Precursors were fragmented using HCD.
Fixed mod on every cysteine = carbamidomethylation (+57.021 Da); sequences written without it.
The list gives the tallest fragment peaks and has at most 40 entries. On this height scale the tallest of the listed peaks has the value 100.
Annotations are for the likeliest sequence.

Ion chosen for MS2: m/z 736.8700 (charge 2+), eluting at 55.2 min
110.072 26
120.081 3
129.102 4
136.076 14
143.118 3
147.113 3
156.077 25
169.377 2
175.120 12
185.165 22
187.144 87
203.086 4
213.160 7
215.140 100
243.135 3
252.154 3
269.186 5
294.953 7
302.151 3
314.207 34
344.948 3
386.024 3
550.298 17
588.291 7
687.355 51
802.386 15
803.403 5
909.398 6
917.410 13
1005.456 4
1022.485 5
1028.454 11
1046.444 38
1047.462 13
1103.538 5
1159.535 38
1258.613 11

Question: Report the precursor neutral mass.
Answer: 1471.725 Da [(m/z − 1.00728) × 2].

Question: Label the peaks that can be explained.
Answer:
- y_1, 156.077
- y_4, 588.291
- y_5, 687.355
- y_6, 802.386
- y_7, 917.410
- y_8, 1046.444
- y_9, 1159.535
- y_10, 1258.613
- b_2, 215.140
- b_3, 314.207
- y_8-H2O, 1028.454
- a_2, 187.144
- LV-CO internal, 185.165
- LV internal, 213.160
- IE internal, 243.135
- H immonium, 110.072
- F immonium, 120.081

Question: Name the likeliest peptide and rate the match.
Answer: {"TLVIEDDVRFEH": "almost certain"}